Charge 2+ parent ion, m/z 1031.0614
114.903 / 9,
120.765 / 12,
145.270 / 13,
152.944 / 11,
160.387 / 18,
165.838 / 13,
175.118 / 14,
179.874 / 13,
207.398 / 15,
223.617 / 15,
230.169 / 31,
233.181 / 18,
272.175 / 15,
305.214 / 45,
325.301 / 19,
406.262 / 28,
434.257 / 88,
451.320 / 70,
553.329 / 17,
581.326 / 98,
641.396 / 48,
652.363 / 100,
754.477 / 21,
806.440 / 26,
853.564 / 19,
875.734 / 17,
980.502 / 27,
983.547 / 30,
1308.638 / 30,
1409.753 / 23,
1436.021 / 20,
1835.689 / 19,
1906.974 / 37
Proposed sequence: [+304.2071]-EFAPTEVNDIW[+3.9949]K[+304.2071] (0.90)
Mods: a TMTpro tag on the N-terminus, oxidation to kynurenine on W11 and a TMTpro tag on K12
Monoisotopic mass: 2060.1076 Da
Precursor mass error: +0.3 ppm
Source protein: Kelch-like protein 41 (Klhl41, A2AUC9)
Location: 559-570
Precursor neutral mass: 2060.108 Da
Residues the ladder does not order: P4-V7, N8-D9
Explained peaks: {"whole tag": 305.214, "a1+": 406.262, "b1+": 434.257, "y1+": 451.320, "a2+": 553.329, "b2+": 581.326, "y2+": 641.396, "b3+": 652.363, "y3+": 754.477, "y5+": 983.547, "y9+": 1409.753}

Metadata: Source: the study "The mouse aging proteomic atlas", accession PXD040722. The sample was obtained from Mus musculus. Sample conditions: strain: C57BL/6J; genotype: wild type; mixed in run: ages 6, 15, 24 and 30 months. The protease used was trypsin. MS used: Orbitrap Fusion Lumos.